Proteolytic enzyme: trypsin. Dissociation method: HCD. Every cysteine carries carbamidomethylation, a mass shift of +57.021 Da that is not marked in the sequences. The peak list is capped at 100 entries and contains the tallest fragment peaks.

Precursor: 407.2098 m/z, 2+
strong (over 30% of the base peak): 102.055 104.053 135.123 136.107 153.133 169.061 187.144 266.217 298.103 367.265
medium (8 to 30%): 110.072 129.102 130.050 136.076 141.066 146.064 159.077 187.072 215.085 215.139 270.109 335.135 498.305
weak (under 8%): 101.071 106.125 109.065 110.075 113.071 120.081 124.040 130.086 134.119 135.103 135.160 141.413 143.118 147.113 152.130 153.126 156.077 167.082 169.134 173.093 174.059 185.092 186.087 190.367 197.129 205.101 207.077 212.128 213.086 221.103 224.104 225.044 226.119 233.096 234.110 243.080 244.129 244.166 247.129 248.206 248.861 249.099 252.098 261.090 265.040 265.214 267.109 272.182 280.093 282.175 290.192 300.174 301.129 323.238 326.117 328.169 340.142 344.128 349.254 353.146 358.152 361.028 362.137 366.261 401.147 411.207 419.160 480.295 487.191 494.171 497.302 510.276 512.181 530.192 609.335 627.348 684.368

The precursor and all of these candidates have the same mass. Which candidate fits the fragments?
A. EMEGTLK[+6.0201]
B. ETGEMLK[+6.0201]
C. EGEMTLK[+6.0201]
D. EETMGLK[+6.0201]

(C)
Matched fragment ions of the b and y series: 5 for A, 3 for B, 7 for C and 4 for D.

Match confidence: confident
Peak labels: 102.055 (a1), 104.053 (Imm-M), 135.123 (y1-H2O), 136.107 (y1-NH3), 153.133 (y1), 159.077 (a2), 169.061 (b2-H2O), 187.072 (b2), 187.144 (internal TL-CO), 197.129 (internal TL-H2O), 205.101 (internal MT-CO), 215.085 (internal MT-H2O), 215.139 (internal TL), 233.096 (internal MT), 243.080 (internal EM-H2O), 248.206 (y2-H2O), 261.090 (internal EM), 266.217 (y2), 298.103 (b3-H2O), 344.128 (internal EMT-H2O), 349.254 (y3-H2O), 362.137 (internal EMT), 367.265 (y3), 419.160 (internal GEMT), 480.295 (y4-H2O), 498.305 (y4), 530.192 (b5-H2O), 609.335 (y5-H2O), 627.348 (y5), 684.368 (y6)